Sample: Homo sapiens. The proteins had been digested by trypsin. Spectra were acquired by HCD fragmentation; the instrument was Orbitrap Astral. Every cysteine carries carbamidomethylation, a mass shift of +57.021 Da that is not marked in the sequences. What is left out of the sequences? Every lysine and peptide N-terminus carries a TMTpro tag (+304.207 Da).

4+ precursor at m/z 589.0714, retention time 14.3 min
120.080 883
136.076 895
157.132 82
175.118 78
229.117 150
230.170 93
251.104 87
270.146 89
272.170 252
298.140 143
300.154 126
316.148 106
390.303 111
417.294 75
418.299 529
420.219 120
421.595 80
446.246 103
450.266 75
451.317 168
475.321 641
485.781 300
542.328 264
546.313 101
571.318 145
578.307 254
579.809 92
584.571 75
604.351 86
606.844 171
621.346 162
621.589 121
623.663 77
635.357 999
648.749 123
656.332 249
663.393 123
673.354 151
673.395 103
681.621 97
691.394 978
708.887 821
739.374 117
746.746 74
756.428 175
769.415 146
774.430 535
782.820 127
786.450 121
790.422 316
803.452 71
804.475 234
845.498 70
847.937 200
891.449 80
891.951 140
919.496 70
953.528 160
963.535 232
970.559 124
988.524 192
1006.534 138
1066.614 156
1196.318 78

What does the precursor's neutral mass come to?
First m/z − 1.00728, then × 4: 2352.256 Da.

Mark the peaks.
175.118 y1 +R
272.170 y2 +P
673.354 y5 +MNR
786.450 y6 +L
450.266 y7^2 +L
970.559 y8 +A
485.781 y8^2
542.328 y9^2 +I
606.844 y10^2 +E
635.357 y11^2 +G
708.887 y12^2 +F
790.422 y13^2 +Y
847.937 y14^2 +D
891.449 y15^2 +S
418.299 b1 +L
475.321 b2 +G
774.430 b5 +PSD
656.332 y5-NH3
769.415 y6-NH3
953.528 y8-NH3
1066.614 y9-NH3
756.428 b5-H2O
919.496 b6-H2O
390.303 a1
584.571 precursor-H2O^4
300.154 internal GEI
120.080 immonium F
136.076 immonium Y
891.951 y15^2 M+1

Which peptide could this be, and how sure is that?
LGPSDYFGEIALLMNRPR
Chance of being right: 99%

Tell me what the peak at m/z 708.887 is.
The peak at m/z 708.887 is assigned to y12^2, which represents the last 12 residues (FGEIALLMNRPR), charge 2+.

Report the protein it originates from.
cAMP-dependent protein kinase type I-alpha regulatory subunit (PRKAR1A, P10644), residues 318 to 335.

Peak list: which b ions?
b1, b2 and b5.